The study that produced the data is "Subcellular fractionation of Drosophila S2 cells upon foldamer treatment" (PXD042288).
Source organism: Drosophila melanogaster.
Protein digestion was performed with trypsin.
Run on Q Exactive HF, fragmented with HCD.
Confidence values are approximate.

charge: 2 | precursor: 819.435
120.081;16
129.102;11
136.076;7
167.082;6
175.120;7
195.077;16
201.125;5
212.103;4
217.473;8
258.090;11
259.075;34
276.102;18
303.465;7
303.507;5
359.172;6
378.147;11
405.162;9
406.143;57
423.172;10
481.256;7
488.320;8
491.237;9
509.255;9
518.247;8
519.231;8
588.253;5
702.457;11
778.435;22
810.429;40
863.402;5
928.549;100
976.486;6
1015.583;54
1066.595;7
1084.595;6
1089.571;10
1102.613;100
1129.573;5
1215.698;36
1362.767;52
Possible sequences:
#1 QM(+15.99)FLSSPETLSLLR - 0.99
Mods: oxidation on M2; Formula: C72H120N18O23S; Share of listed intensity explained: 79%; Cleavages seen: 8 of 13; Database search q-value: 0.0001; From protein: AT13091p (rngo, Q9VXF9); Precursor neutral mass: 1636.855 Da; Order taken from the database: Q1-M2, P7-E8, T9-L10, S11-L13
Peak annotations: 175.120 = y1; 488.320 = y4; 702.457 = y6; 928.549 = y8; 1015.583 = y9; 1102.613 = y10; 1215.698 = y11; 1362.767 = y12; 276.102 = b2; 423.172 = b3; 1084.595 = y10-18; 212.103 = b2-64; 258.090 = b2-18; 259.075 = b2-17; 359.172 = b3-64; 405.162 = b3-18; 406.143 = b3-17; 518.247 = b4-18; 519.231 = b4-17; 810.429 = prec-18^2; 201.125 = internal LS; 120.081 = F immonium